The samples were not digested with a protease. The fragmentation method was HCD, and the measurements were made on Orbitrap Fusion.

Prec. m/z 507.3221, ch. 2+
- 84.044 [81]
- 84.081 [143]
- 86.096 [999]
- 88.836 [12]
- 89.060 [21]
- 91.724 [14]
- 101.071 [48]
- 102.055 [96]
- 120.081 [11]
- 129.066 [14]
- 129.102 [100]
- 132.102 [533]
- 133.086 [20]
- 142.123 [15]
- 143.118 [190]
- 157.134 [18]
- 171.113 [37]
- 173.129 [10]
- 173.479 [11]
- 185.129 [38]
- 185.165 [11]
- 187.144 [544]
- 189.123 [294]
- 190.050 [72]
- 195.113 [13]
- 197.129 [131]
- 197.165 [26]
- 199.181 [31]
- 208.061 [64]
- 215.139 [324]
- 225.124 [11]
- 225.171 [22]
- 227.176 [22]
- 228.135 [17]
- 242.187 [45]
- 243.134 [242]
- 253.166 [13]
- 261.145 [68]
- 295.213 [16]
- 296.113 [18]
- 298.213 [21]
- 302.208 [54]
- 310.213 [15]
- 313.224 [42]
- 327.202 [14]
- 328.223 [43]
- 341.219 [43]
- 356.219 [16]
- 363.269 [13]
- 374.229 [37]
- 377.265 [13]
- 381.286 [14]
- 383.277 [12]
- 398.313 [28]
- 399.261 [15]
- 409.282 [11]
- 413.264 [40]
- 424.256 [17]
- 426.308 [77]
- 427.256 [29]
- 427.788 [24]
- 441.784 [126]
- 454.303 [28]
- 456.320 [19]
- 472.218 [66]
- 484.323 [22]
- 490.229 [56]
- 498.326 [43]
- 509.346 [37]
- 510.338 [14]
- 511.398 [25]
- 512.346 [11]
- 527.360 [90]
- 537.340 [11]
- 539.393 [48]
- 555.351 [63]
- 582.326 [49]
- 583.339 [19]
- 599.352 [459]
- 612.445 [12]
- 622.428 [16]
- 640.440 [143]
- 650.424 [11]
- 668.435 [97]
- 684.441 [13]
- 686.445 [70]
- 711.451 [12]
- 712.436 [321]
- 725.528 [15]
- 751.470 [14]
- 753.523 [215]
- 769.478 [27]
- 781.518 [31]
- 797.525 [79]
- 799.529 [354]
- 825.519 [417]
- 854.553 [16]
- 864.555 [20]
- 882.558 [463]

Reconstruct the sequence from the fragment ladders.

The precursor m/z of 507.3221 at charge 2+ translates to a neutral mass of 1012.630 Da.

Here is the y series, read from the C-terminus and starting from water plus a proton (19.018):
y1 132.102: +113.084 = L/I
y2 189.123: +57.021 = G
y3 302.208: +113.085 = L/I
Going from the last y ion to the whole peptide (MH+): 711.43 = a gap of unknown composition

b ladder (N-terminus first), start = proton (1.007):
b ion 383.277: +382.270 = a gap of unknown composition
b ion 484.323: +101.046 = T
b ion 599.352: +115.029 = D
b ion 712.436: +113.084 = L/I
b ion 825.519: +113.083 = L/I
The gap from the last b ion to the whole peptide (MH+, less water) is 170.11, which corresponds to a gap that fits A + V, or G + L/I (order open)

From these steps alone: [382.270 Da]TDLLGL. Mass does not tell L from I, so L stands for either.

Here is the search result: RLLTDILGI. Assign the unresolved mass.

The gap of 382.270 is RLL, calculated 382.269.
Calculated mass 1012.628 Da; observed 1012.630 Da.

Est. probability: 98%
What each peak is:
imm L/I: 86.096
y1: 132.102
y2-18: 171.113
y2: 189.123
int(LL-28): 199.181
int(LL): 227.176
b2-17: 253.166
y3: 302.208
b3: 383.277
b7(2+): 413.264
b4: 484.323
b5-17: 582.326
b5: 599.352
a6: 684.441
b6: 712.436
a7: 797.525
b7: 825.519
Likely co-fragmented peptide: TLLKALLEI/2 at m/z 507.33, with b2 215.139, y2 261.145, b3 328.223, y3 374.229, b4 456.320, b5 527.360, b6 640.440, y6 686.445, b7 753.523, y7 799.529